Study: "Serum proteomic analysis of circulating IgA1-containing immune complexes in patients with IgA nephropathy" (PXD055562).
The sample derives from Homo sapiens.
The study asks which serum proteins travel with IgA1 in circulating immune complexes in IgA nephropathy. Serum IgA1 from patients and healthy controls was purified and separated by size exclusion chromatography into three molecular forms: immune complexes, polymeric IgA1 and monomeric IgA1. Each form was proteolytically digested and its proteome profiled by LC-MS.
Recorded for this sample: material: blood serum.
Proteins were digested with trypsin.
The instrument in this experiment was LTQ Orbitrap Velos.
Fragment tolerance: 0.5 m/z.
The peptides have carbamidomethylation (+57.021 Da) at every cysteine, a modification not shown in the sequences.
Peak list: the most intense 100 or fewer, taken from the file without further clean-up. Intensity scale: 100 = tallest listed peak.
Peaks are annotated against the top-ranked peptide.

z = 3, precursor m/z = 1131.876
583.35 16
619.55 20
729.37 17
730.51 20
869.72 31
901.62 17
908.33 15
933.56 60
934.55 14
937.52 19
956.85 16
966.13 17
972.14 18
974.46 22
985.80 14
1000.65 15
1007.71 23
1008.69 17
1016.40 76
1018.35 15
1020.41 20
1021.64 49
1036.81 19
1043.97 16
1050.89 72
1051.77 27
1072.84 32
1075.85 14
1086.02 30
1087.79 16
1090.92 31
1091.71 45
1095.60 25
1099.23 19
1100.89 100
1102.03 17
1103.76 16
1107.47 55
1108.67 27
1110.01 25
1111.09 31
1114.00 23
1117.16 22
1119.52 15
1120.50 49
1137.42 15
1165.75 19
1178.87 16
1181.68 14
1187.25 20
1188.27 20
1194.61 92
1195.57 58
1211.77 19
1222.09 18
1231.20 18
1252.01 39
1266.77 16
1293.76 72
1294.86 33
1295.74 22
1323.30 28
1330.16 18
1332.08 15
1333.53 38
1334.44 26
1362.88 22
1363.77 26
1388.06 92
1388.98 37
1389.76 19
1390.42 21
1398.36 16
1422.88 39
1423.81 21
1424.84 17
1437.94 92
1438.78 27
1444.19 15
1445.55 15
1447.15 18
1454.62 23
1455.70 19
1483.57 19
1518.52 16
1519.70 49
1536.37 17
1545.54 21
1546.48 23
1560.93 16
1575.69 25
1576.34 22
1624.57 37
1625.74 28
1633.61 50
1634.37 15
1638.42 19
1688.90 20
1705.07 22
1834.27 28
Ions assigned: 583.35 b5-NH3, 619.55 y6, 730.51 y7-H2O, 901.62 y17++, 933.56 y9, 934.55 y9 13C, 966.13 y18++, 1016.40 y19++, 1020.41 b8 or y10, 1050.89 b17++ or y28+++, 1072.84 y20++, 1091.71 b18-H2O++, 1100.89 b18++, 1107.47 y11, 1108.67 y11 13C, 1137.42 y21++, 1178.87 b20-H2O++ or y22-H2O++, 1194.61 y12, 1195.57 y12 13C, 1231.20 b21++, 1252.01 y23++, 1293.76 y13, 1294.86 y13 13C, 1333.53 y24++, 1362.88 b11, 1388.06 b24++, 1422.88 y14, 1423.81 y14 13C, 1437.94 b25++, 1454.62 y26++, 1545.54 b27++, 1575.69 y28++ or b13-NH3, 1624.57 b29++, 1633.61 y29++, 1688.90 y16
Candidate: KDIENQYETQITQ(deam)IEHEVSSSGQEVQSSAK 50%; alternatively KDIENQYETQITQIEHEVSSSGQ(deam)EVQSSAK 10%; alternatively KDIEN(deam)QYETQITQIEHEVSSSGQEVQSSAK 10%; alternatively KDIENQYETQ(deam)ITQIEHEVSSSGQEVQSSAK 10%; alternatively something unlisted 20%
The doubt is over which residue is modified.